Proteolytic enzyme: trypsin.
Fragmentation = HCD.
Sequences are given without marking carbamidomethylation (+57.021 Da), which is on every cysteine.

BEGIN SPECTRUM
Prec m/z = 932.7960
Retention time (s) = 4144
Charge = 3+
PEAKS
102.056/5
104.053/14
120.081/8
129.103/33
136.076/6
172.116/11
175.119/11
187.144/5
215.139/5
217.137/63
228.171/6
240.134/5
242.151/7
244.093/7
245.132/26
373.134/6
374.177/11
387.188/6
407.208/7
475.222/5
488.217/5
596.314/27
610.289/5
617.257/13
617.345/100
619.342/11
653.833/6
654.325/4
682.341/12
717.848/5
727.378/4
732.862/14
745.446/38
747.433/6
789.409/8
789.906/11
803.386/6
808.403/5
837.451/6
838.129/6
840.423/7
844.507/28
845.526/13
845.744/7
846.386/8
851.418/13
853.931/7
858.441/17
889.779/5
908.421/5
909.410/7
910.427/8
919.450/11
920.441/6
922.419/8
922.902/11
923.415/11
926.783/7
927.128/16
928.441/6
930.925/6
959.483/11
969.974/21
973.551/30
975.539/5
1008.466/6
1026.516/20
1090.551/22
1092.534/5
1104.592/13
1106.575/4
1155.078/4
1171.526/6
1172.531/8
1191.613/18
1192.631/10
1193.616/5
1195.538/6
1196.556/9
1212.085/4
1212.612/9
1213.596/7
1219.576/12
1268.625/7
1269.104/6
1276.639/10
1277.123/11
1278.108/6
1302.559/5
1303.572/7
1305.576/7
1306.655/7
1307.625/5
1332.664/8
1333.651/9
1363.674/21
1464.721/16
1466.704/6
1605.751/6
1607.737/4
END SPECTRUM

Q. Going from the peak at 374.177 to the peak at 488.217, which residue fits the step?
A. Between the peaks lies a gap of 114.040, matching asparagine (N), for which the residue mass is 114.043.

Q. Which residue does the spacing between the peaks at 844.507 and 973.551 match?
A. Between the peaks lies a gap of 129.044, matching glutamate (E), for which the residue mass is 129.043.

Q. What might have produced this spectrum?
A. MIENEKLTMELTGDSMEVKPIMTR (99%)

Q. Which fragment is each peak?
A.
| m/z | ion |
|---|---|
| 175.119 | y1 |
| 407.208 | y3 |
| 617.345 | y5 |
| 745.446 | y6 |
| 844.507 | y7 |
| 973.551 | y8 |
| 1104.592 | y9 |
| 1191.613 | y10 |
| 596.314 | y10 2+ |
| 1306.655 | y11 |
| 653.833 | y11 2+ |
| 1363.674 | y12 |
| 682.341 | y12 2+ |
| 1464.721 | y13 |
| 732.862 | y13 2+ |
| 789.409 | y14 2+ |
| 853.931 | y15 2+ |
| 919.450 | y16 2+ |
| 969.974 | y17 2+ |
| 1026.516 | y18 2+ |
| 1090.551 | y19 2+ |
| 1155.078 | y20 2+ |
| 1212.085 | y21 2+ |
| 808.403 | y21 3+ |
| 1276.639 | y22 2+ |
| 851.418 | y22 3+ |
| 245.132 | b2 |
| 374.177 | b3 |
| 488.217 | b4 |
| 617.257 | b5 |
| 858.441 | b7 |
| 959.483 | b8 |
| 1219.576 | b10 |
| 610.289 | b10 2+ |
| 1332.664 | b11 |
| 1605.751 | b14 |
| 803.386 | b14 2+ |
| 910.427 | y16-H2O 2+ |
| 840.423 | b7-H2O |
| 217.137 | a2 |
| 926.783 | precursor-H2O 3+ |
| 927.128 | precursor-NH3 3+ |
| 187.144 | internal-LT-CO |
| 215.139 | internal-LT |
| 228.171 | internal-VK |
| 244.093 | internal-EN |
| 373.134 | internal-ENE |
| 387.188 | internal-LTGD |
| 475.222 | internal-LTME |
| 102.056 | Imm-E |
| 104.053 | Imm-M |
| 789.906 | y14 2+ isotope |